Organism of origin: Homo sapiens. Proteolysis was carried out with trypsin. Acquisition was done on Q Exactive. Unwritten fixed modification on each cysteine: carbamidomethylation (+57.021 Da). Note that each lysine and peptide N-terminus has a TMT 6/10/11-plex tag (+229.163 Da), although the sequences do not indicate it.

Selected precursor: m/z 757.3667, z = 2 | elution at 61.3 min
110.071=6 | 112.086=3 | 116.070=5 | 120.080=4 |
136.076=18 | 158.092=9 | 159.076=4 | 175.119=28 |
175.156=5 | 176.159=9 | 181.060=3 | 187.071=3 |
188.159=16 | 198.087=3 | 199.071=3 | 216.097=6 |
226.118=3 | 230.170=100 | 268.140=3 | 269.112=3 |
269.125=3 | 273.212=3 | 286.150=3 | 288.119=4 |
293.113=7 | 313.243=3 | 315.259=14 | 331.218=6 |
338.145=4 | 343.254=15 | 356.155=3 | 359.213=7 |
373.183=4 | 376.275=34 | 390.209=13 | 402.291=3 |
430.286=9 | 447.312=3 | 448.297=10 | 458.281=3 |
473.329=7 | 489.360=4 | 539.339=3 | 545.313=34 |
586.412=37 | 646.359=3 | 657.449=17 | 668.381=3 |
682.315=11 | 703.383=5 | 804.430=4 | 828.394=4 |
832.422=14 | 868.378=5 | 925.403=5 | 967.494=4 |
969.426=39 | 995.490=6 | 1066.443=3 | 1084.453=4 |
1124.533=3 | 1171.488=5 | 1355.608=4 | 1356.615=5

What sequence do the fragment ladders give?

The 2+ precursor at m/z 757.3667 corresponds to a neutral mass of 1512.719 Da.

Reading the y ions from the C-terminus, with water plus a proton (19.018) as the start:
y1 175.119: +156.101 = R
y3 390.209: +215.090 = a gap consistent with N + T, or Q + S
y5 682.315: +292.106 = a gap consistent with E + Y
y ion 868.378: +186.063 = a gap consistent with W, or A + D, or E + G
y ion 969.426: +101.048 = T
y ion 1084.453: +115.027 = maybe D
y ion 1171.488: +87.035 = S
MH+ exceeds the last y ion by 342.24, corresponding to L/I with the terminal +229.16

The b ions, taken from the N-terminus, build up from a proton (1.007):
b1 343.254: +342.247 = L/I with the terminal +229.16
b2 430.286: +87.032 = S
b3 545.313: +115.027 = maybe D
b4 646.359: +101.046 = T
b5 703.383: +57.024 = G
b6 832.422: +129.039 = E
b7 995.490: +163.068 = Y
b8 1124.533: +129.043 = E
Final b -> MH+ less water: 371.18 = an unresolved gap

These steps get as far as LS[115.027]TGEYE[215.090]R, leaving the gaps open. I and L are not distinguished.

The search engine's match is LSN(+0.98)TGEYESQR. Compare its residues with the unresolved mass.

115.027 Da is N(+0.98), whose residues add up to 115.027.
215.090 Da is SQ, whose residues add up to 215.091.
Total: 1512.726 Da calculated, 1512.719 Da from the precursor.

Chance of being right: 99%
Peak annotations:
ion	m/z
Imm-R-NH3	112.086
Imm-Y	136.076
y1-NH3	158.092
internal TG	159.076
y1	175.119
internal GE	187.071
internal SQ-H2O	198.087
internal SQ	216.097
intact tag	230.170
y2-NH3	286.150
internal TGE	288.119
internal EY	293.113
a1	315.259
b1	343.254
y3-NH3	373.183
y3	390.209
a2	402.291
b2	430.286
b3	545.313
b4	646.359
y5	682.315
b5	703.383
a6	804.430
b6	832.422
y7	868.378
a7	967.494
y8	969.426
b7	995.490
y9-H2O	1066.443
y9	1084.453
b8	1124.533
y10	1171.488